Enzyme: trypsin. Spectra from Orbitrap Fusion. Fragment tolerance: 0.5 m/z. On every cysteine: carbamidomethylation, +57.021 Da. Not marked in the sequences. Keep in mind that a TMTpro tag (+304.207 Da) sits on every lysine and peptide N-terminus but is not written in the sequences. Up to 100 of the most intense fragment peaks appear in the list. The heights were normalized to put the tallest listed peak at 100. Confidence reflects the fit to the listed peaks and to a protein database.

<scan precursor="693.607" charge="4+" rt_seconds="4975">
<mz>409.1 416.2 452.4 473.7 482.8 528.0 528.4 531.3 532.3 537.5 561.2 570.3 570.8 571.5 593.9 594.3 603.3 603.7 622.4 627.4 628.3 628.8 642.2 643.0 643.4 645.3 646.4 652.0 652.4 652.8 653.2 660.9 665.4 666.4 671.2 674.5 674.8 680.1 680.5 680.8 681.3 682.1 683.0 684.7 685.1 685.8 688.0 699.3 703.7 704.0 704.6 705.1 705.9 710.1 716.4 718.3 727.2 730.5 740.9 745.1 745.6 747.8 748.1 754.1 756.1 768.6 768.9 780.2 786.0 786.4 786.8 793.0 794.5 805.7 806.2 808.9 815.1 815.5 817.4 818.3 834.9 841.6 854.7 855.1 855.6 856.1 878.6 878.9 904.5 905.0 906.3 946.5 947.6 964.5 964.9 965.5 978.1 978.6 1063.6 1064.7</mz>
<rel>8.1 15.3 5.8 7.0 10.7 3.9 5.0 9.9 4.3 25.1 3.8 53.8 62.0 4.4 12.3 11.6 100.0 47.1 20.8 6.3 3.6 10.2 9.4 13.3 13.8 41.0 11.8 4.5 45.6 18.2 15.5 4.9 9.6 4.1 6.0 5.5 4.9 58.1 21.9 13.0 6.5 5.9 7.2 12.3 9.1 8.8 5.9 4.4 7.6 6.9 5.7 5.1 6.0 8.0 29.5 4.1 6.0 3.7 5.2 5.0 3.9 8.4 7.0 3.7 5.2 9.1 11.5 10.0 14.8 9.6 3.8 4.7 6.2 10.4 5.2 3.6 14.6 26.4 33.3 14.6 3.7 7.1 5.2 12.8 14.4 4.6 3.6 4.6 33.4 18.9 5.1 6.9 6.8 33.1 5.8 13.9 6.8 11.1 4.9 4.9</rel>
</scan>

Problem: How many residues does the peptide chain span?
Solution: Peptide length = 23 residues.

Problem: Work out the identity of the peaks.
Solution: {"y4": 416.2, "y5 +D": 531.3, "y6 +N": 645.3, "y7 +A": 716.4, "y8 +T": 817.4, "y9 +F": 964.5, "y9^2+": 482.8, "y10 +V": 1063.6, "y15^2+": 815.1, "b12^2+": 805.7, "b13^2+ +V": 855.1, "b13^3+": 570.8, "b14^2+ +V": 904.5, "b14^3+": 603.3, "b15^2+ +F": 978.1, "b15^3+": 652.4, "y6-H2O": 627.4, "b6-H2O": 841.6, "y8 iso1": 818.3}

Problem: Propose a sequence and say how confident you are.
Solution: SLGISPFHEHAEVVFTANDSGPR
Match probability: 99%
Alternative assignments: -

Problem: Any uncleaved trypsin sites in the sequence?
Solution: No, none.